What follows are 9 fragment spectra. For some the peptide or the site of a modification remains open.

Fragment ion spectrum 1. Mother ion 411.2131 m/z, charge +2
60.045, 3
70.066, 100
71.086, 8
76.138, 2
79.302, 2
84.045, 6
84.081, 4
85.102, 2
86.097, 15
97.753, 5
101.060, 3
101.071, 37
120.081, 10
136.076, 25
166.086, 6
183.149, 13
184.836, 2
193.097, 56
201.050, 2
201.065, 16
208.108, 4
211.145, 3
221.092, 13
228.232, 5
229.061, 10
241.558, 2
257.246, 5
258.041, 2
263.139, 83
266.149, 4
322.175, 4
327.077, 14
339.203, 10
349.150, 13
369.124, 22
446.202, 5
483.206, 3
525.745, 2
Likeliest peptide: GYQPIPF
ID confidence: 95%
Modifications: none
Calculated monoisotopic mass: 820.4119 Da
Error: -0.4 ppm
Neutral mass: 820.412 Da
Fragment annotation: 166.086 -> y(1) +F, 263.139 -> y(2) +P, 221.092 -> b(2) +GY, 349.150 -> b(3) +Q, 446.202 -> b(4) +P, 193.097 -> a(2), 183.149 -> int PI-CO, 211.145 -> int PI, 339.203 -> int QPI, 70.066 -> imm. P, 84.045 -> imm. Q-NH3, 86.097 -> imm. L/I, 101.071 -> imm. Q, 120.081 -> imm. F, 136.076 -> imm. Y

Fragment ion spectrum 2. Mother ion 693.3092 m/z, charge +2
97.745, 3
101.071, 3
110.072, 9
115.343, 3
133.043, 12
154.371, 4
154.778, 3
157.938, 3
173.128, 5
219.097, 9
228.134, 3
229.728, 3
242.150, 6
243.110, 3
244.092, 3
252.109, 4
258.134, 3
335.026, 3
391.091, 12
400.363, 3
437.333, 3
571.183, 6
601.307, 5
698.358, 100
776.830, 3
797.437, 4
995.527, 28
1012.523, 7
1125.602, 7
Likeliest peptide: DDC(cam)PTVPGPASNR
ID confidence: 90%
Modifications: carbamidomethylation on C3
Calculated monoisotopic mass: 1384.6041 Da
Error: -0.2 ppm
Neutral mass: 1384.604 Da
Fragment annotation: 601.307 -> y(6), 698.358 -> y(7) +P, 797.437 -> y(8) +V, 995.527 -> y(10) +PT, 391.091 -> b(3) +DDC(cam), 571.183 -> b(5)-H2O, 133.043 -> imm. C(cam)

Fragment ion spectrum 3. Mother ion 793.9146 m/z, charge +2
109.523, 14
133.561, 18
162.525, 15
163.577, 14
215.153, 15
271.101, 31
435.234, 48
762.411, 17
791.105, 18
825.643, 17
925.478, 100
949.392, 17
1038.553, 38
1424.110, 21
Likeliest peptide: SNSFLLYVLDYPR
ID confidence: 90%
Modifications: none
Calculated monoisotopic mass: 1585.8140 Da
Error: +0.4 ppm
Neutral mass: 1585.815 Da
Fragment annotation: 435.234 -> y(3) +YPR, 762.411 -> y(6) +VLD, 925.478 -> y(7) +Y, 1038.553 -> y(8) +L, 271.101 -> b(3)-H2O

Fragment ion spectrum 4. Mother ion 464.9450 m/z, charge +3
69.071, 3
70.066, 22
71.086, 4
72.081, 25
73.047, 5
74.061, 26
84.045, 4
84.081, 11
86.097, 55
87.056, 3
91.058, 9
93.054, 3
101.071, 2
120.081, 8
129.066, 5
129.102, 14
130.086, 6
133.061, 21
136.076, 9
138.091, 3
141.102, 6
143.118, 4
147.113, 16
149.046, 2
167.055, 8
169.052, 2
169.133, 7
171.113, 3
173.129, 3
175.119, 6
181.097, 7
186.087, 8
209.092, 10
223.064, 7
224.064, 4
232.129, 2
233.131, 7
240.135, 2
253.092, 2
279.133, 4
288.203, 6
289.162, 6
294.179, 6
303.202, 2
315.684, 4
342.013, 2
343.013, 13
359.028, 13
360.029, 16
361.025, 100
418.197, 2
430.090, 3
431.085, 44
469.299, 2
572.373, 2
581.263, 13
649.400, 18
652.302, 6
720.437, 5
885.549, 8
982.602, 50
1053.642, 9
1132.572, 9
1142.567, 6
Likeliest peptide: EPIAPGAK(cam)GVIGVK
ID confidence: 35%
Neutral mass: 1391.813 Da
Fragment annotation: 147.113 -> y(1) +K, 74.061 -> y(1) 2+, 303.202 -> y(3) +GV, 572.373 -> y(6) +GVI, 885.549 -> y(9) +GAK(cam), 982.602 -> y(10) +P, 1053.642 -> y(11) +A, 129.102 -> y(1)-H2O, 130.086 -> y(1)-NH3, 209.092 -> b(2)-H2O, 70.066 -> imm. P, 72.081 -> imm. V, 84.045 -> imm. E-H2O, 84.081 -> imm. K-NH3, 86.097 -> imm. L/I

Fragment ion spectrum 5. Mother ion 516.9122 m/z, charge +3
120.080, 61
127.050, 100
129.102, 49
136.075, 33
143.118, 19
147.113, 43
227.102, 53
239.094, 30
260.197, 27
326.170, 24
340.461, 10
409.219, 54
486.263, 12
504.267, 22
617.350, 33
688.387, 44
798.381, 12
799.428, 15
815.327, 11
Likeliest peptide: GC(cam)PEVTSEALEDLK with an M+1 precursor
ID confidence: 90%
Modifications: carbamidomethylation on C2
Calculated monoisotopic mass: 1546.7185 Da
Neutral mass: 1547.715 Da (M+1 peak)
Fragment annotation: 147.113 -> y(1) +K, 260.197 -> y(2) +L, 504.267 -> y(4) +ED, 617.350 -> y(5) +L, 688.387 -> y(6) +A, 409.219 -> y(7) 2+ +E, 129.102 -> y(1)-H2O, 326.170 -> int PEV

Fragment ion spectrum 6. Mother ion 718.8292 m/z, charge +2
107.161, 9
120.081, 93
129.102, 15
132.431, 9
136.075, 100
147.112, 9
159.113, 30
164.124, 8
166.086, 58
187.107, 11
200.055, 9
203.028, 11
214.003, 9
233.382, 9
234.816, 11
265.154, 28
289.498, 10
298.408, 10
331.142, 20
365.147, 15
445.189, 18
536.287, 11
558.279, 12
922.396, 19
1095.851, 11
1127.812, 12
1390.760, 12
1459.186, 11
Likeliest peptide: LGC(cam)VGASYGGYSVF
ID confidence: 90%
Modifications: carbamidomethylation on C3
Calculated monoisotopic mass: 1435.6442 Da
Error: -0.2 ppm
Neutral mass: 1435.644 Da
Fragment annotation: 166.086 -> y(1) +F, 265.154 -> y(2) +V, 331.142 -> b(3) +LGC(cam), 922.396 -> b(10), 159.113 -> int SV-CO, 187.107 -> int SV, 365.147 -> int SYGG, 120.081 -> imm. F, 136.075 -> imm. Y

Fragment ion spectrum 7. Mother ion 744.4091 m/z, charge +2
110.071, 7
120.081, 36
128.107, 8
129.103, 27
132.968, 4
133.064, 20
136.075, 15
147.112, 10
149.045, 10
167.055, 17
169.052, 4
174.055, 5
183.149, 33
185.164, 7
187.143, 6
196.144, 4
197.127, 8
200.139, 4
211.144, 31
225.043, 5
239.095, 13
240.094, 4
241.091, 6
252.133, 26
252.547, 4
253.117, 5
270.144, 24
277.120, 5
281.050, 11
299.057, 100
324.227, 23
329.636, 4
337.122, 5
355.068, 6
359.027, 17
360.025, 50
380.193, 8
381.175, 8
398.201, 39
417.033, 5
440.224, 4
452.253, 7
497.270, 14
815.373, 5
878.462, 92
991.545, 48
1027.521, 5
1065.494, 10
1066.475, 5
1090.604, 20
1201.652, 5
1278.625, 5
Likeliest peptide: (ac)-INQVLPLEGFSTK
ID confidence: 25%
Neutral mass: 1486.804 Da
Fragment annotation: 147.112 -> y(1) +K, 878.462 -> y(8), 991.545 -> y(9) +L, 1090.604 -> y(10) +V, 270.144 -> b(2) +(ac)-IN, 398.201 -> b(3) +Q, 497.270 -> b(4) +V, 129.103 -> y(1)-H2O, 1201.652 -> y(11)-NH3, 252.133 -> b(2)-H2O, 253.117 -> b(2)-NH3, 380.193 -> b(3)-H2O, 381.175 -> b(3)-NH3, 128.107 -> a(1), 183.149 -> int LP-CO, 211.144 -> int LP, 324.227 -> int LPL, 120.081 -> imm. F

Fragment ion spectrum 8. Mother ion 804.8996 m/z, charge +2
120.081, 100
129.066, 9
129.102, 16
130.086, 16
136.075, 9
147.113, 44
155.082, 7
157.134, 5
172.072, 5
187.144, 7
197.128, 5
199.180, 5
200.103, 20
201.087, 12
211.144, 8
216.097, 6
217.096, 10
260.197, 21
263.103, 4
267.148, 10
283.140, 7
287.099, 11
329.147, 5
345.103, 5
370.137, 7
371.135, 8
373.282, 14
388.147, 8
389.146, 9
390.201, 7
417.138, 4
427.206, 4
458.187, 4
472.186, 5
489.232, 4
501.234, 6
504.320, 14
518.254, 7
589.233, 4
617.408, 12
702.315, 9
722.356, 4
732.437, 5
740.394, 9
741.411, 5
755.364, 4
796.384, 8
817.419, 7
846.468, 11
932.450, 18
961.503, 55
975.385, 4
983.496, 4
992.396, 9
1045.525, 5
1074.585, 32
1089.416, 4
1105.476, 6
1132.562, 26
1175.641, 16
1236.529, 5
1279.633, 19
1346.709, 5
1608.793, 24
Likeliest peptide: GAAEFSLDWLQQDK with an M+1 precursor
ID confidence: 90%
Modifications: none
Calculated monoisotopic mass: 1606.7627 Da
Neutral mass: 1607.785 Da (M+1 peak)
Fragment annotation: 147.113 -> y(1) +K, 390.201 -> y(3) +QD, 518.254 -> y(4) +Q, 817.419 -> y(6) +WL, 932.450 -> y(7) +D, 1045.525 -> y(8) +L, 1132.562 -> y(9) +S, 1279.633 -> y(10) +F, 129.066 -> b(2) +GA, 200.103 -> b(3) +A, 329.147 -> b(4) +E, 129.102 -> y(1)-H2O, 130.086 -> y(1)-NH3, 501.234 -> y(4)-NH3, 120.081 -> imm. F

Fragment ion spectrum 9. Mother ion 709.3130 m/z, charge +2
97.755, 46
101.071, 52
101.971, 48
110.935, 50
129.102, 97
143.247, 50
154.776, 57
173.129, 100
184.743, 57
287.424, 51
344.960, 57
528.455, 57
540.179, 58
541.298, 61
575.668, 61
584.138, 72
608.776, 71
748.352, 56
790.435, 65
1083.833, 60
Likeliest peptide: KLEDDFDEYIM
ID confidence: 60%
Neutral mass: 1416.611 Da
Fragment annotation: 748.352 -> b(6)

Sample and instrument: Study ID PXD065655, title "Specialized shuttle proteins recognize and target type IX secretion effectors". The specimen is from Flavobacterium johnsoniae. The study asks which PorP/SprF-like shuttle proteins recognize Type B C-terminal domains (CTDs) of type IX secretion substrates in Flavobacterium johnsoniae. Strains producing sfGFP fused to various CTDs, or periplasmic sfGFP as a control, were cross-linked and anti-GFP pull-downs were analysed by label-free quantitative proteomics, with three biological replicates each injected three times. The digesting enzyme was trypsin. MS instrument: Q Exactive Plus. Fragment peaks have been charge-reduced to 1+ wherever their charge could be determined.